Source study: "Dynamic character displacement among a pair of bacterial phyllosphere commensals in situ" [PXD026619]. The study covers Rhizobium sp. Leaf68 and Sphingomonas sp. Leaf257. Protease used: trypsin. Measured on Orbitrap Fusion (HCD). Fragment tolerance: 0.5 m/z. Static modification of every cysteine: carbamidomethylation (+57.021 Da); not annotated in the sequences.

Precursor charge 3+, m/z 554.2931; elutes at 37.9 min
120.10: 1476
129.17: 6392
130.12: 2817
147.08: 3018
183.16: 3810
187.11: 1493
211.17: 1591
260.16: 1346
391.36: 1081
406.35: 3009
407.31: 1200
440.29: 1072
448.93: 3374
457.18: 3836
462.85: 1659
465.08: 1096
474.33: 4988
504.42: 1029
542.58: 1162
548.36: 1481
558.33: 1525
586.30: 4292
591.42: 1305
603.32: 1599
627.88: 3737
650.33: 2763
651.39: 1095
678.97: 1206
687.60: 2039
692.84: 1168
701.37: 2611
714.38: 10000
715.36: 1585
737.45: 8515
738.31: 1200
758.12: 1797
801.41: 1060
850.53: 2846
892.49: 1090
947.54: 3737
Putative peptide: GQRDEKPLSGGEFLK (0.99)
Modifications: none; Formula: C72H117N21O24; Error: -0.3 ppm; Intensity explained: 74%; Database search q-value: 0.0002; Residues the ladder does not order: G1-D4, G10-E12
Assignments: 714.38: b_6; 737.45: y_7; 129.17: y_1-H2O; 474.33: y_9²⁺; 586.30: b_5; 457.18: b_4; 627.88: b_12²⁺; 947.54: y_9; 147.08: y_1; 406.35: b_7²⁺; 850.53: y_8; 650.33: y_6; 701.37: b_13²⁺; 758.12: b_14²⁺; 462.85: b_8²⁺; 603.32: y_11²⁺; 715.36: b_6+i; 558.33: a_5; 548.36: prec-H2O³⁺; 120.10: immonium F; 260.16: y_2; 407.31: y_3; 738.31: y_7+i; 651.39: y_6+i